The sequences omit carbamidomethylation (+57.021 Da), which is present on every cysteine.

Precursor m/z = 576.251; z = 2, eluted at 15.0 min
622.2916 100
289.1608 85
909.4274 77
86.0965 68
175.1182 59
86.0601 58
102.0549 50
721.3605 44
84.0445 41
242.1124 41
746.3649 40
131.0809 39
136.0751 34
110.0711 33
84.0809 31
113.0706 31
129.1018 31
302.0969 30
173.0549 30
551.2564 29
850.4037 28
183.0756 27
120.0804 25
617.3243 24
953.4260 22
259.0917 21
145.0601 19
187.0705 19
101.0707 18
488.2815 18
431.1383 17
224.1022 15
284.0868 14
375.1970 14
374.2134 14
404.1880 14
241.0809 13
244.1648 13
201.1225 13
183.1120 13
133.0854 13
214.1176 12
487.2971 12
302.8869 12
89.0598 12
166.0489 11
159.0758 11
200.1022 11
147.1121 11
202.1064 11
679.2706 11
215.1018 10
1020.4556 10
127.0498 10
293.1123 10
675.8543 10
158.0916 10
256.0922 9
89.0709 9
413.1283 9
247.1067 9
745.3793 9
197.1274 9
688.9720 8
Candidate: N[Deamidated]GEEVAFDNR, 0.99
Cleavages seen: 8 of 9
From protein: Titin (Ttn, A2ASS6)
Organism: Mus musculus
Precursor neutral mass: 1150.487 Da
Annotation:
m/z 84.0445: imm(E-H2O)
m/z 102.0549: imm(E)
m/z 120.0804: imm(F)
m/z 145.0601: a2
m/z 158.0916: y1-NH3
m/z 173.0549: b2
m/z 175.1182: y1
m/z 284.0868: b3-H2O
m/z 289.1608: y2
m/z 302.0969: b3
m/z 404.1880: y3
m/z 413.1283: b4-H2O
m/z 431.1383: b4
m/z 551.2564: y4
m/z 622.2916: y5
m/z 721.3605: y6
m/z 850.4037: y7

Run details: Organism(s): Mus musculus. Conditions of this sample: treatment: anti-DBT antibody pull-down. The proteins underwent trypsin digestion. The measurements used Q Exactive as the mass spectrometer and HCD for fragmentation.